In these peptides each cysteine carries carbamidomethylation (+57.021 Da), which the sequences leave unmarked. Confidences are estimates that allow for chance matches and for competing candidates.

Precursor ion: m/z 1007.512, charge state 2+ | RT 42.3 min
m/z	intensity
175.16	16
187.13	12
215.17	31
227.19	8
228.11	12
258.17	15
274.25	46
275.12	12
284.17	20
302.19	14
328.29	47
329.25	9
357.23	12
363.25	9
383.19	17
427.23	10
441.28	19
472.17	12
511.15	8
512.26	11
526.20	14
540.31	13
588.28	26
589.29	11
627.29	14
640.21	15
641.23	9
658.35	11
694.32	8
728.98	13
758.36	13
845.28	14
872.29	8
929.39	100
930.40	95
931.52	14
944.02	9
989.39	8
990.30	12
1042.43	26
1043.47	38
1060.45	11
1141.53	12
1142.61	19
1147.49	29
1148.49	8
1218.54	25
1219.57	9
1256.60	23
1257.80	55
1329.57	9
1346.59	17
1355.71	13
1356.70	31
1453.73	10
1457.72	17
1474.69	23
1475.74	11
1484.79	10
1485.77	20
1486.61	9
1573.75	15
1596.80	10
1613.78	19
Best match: TLLLVQQASSQSMTYSEK (secure, 99%)
Mods: none | Calculated mass: 2013.0089 Da | Explained intensity: 37% | Bonds covered: 13 of 17
What each peak is:
175.16	16	unknown
187.13	12	a2+
215.17	31	b2+
227.19	8	unknown
228.11	12	unknown
258.17	15	y2-H2O+
274.25	46	unknown
275.12	12	unknown
284.17	20	unknown
302.19	14	unknown
328.29	47	b3+
329.25	9	unknown
357.23	12	unknown
363.25	9	y3+
383.19	17	unknown
427.23	10	unknown
441.28	19	b4+
472.17	12	unknown
511.15	8	unknown
512.26	11	unknown
526.20	14	y4+
540.31	13	b5+
588.28	26	unknown
589.29	11	unknown
627.29	14	y5+
640.21	15	unknown
641.23	9	unknown
658.35	11	unknown
694.32	8	unknown
728.98	13	unknown
758.36	13	y6+
845.28	14	y7+
872.29	8	unknown
929.39	100	unknown
930.40	95	unknown
931.52	14	unknown
944.02	9	unknown
989.39	8	unknown
990.30	12	unknown
1042.43	26	y9-H2O+
1043.47	38	y9-NH3+
1060.45	11	y9+
1141.53	12	unknown
1142.61	19	unknown
1147.49	29	y10+
1148.49	8	y10+ iso1
1218.54	25	y11+
1219.57	9	y11+ iso1
1256.60	23	b12+
1257.80	55	unknown
1329.57	9	y12-NH3+
1346.59	17	y12+
1355.71	13	unknown
1356.70	31	unknown
1453.73	10	unknown
1457.72	17	unknown
1474.69	23	y13+
1475.74	11	y13+ iso1
1484.79	10	unknown
1485.77	20	unknown
1486.61	9	unknown
1573.75	15	y14+
1596.80	10	unknown
1613.78	19	unknown

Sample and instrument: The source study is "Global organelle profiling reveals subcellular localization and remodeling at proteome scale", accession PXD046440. Species in the dataset: Homo sapiens and Human coronavirus OC43. Sample details: strain: HEK293; material: cells. Proteins were proteolysed with trypsin. Data were collected with HCD fragmentation on Orbitrap Fusion Lumos. The fragment scans are low resolution (about ±0.5 m/z).